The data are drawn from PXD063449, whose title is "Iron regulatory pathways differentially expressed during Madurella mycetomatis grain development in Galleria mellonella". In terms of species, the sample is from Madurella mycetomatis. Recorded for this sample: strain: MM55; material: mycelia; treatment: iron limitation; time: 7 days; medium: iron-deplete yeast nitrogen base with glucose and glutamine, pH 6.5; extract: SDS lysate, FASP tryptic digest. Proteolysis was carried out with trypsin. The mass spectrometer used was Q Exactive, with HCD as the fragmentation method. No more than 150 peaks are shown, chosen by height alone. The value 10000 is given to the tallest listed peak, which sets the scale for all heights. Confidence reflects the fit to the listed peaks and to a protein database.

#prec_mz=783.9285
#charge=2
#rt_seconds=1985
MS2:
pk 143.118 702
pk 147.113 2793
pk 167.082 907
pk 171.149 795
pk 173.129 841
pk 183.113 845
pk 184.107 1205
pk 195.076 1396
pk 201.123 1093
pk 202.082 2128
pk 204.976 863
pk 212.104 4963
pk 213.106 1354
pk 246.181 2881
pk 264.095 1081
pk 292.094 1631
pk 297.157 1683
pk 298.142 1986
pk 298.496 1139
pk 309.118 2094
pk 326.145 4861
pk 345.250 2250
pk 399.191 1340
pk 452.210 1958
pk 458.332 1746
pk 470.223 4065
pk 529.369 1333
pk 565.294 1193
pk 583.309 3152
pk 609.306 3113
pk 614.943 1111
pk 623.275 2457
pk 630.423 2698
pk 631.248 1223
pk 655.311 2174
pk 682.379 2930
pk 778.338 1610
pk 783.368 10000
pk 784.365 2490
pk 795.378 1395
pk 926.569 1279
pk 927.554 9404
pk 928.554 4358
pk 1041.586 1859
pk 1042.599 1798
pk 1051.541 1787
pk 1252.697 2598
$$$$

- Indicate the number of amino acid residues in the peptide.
  It has 15 residues.

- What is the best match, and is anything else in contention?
  ISNPNNPAETAIVVK (99%)

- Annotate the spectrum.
  147.113 y1; 246.181 y2; 345.250 y3; 458.332 y4; 529.369 y5; 630.423 y6; 927.554 y9; 1041.586 y10; 1252.697 y12; 201.123 b2; 183.113 b2-H2O; 297.157 b3-H2O; 298.142 b3-NH3; 623.275 b6-NH3; 173.129 a2; 184.107 int(NP-CO); 202.082 int(SN); 212.104 int(NP); 326.145 int(NPN); 470.223 int(PAETA); 583.309 int(PAETAI); 213.106 int(NP) isotope; 928.554 y9 isotope

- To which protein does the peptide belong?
  Fatty acid synthase subunit beta (MMYC01_208574, A0A175W241), residues 1200 to 1214.

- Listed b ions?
  b2.